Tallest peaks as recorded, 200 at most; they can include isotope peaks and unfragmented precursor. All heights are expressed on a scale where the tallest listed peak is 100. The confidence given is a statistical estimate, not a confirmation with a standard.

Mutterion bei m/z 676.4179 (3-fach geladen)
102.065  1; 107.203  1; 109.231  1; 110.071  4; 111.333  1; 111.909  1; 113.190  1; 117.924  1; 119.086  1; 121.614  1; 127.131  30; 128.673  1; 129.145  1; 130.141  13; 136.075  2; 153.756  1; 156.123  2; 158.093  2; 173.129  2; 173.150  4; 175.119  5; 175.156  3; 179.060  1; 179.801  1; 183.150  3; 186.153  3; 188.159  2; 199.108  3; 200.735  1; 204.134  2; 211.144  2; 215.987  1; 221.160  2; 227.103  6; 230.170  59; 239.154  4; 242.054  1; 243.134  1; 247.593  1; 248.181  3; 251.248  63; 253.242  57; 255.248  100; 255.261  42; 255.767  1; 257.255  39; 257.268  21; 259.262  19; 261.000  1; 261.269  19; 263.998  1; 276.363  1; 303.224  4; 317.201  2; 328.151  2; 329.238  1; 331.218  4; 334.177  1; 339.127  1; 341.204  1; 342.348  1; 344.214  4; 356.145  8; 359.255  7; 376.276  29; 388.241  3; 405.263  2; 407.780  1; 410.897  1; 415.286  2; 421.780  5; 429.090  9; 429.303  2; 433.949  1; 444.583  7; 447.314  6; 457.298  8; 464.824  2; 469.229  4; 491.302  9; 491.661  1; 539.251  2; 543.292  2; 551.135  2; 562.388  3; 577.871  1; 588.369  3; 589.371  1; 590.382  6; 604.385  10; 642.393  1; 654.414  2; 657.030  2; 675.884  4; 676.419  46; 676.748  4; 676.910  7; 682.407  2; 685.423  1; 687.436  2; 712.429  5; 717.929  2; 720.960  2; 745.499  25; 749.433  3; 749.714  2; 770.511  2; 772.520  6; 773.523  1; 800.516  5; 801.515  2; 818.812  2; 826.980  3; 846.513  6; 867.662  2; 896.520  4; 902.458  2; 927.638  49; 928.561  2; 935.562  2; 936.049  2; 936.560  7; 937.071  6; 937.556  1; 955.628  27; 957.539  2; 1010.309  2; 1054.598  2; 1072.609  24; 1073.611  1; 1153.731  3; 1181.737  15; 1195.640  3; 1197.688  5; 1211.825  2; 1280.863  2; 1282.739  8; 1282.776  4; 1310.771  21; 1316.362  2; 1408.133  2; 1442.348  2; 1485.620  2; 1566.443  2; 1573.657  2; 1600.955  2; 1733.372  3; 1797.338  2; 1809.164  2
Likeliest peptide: [TMT6plex]-TGK[TMT6plex]PIPEELLDK[TMT6plex]
Reliability: very high
Other candidates: n/a
Calculated mass: 2026.2283 Da; Precursor error: +1.8 ppm; Explained intensity: 40%; Backbone bonds with an ion: 10 of 11; Taxon: Cyprinodon variegatus; Observed mass: 2026.232 Da
Annotated peaks: 376.276 is y1+, 491.302 is y2+, 604.385 is y3+, 846.513 is y5+, 1072.609 is y7+, 1282.739 is y9+, 331.218 is b1+, 388.241 is b2+, 745.499 is b3+, 421.780 is b4++, 955.628 is b5+, 1181.737 is b7+, 1310.771 is b8+, 712.429 is b9++, 359.255 is y1-NH3+, 957.539 is y6-H2O+, 1054.598 is y7-H2O+, 303.224 is a1+, 927.638 is a5+, 1153.731 is a7+, 1282.776 is a8+, 676.419 is prec+++, 356.145 is int. PEE, 469.229 is int. IPEE, 230.170 is intact tag, 127.131 is tag reporter, 129.145 is tag reporter, 130.141 is tag reporter, 676.748 is prec+++ 13C, 1073.611 is y7+ 13C

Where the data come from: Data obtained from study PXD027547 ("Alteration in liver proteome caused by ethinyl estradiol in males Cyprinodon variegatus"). The biological source of the sample is Cyprinodon variegatus. Conditions of this sample: run type: fraction series; material: liver; sex: male; TMT mix: 5 ethinyl estradiol 100 ng/L pools and 5 solvent control (DMSO) pools; time: 7 days exposure. Digested with trypsin. The spectra were recorded on LTQ Orbitrap Elite.